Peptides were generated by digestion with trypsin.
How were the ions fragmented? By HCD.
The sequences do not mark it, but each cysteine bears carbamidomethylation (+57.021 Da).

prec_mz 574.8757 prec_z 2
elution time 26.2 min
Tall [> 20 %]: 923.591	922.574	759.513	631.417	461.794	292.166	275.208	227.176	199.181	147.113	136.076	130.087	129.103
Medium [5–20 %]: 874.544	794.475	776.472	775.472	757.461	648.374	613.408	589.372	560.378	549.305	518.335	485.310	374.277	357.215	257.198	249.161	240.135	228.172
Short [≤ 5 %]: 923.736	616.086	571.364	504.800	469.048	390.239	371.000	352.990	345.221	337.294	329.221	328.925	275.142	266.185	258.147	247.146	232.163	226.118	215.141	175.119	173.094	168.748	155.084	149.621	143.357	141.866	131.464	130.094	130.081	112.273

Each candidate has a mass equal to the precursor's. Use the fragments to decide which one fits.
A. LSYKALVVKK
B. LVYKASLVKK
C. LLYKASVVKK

Candidate C. Matched b and y ion counts: 6 for A, 6 for B and 14 for C.

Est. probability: 99%
Labelled peaks: 129.103 y1-H2O+ | 130.087 y1-NH3+ | 136.076 imm Y | 147.113 y1+ | 199.181 a2+ | 227.176 b2+ | 228.172 int. VK | 240.135 int. ASV-H2O | 257.198 y2-H2O+ | 258.147 int. ASV | 275.208 y2+ | 292.166 int. YK | 357.215 int. ASVV | 374.277 y3+ | 390.239 b3+ | 461.794 y8++ | 518.335 b4+ | 560.378 y5+ | 571.364 b5-H2O+ | 589.372 b5+ | 613.408 y6-H2O+ | 631.417 y6+ | 757.461 b7-H2O+ | 759.513 y7+ | 775.472 b7+ | 874.544 b8+ | 922.574 y8+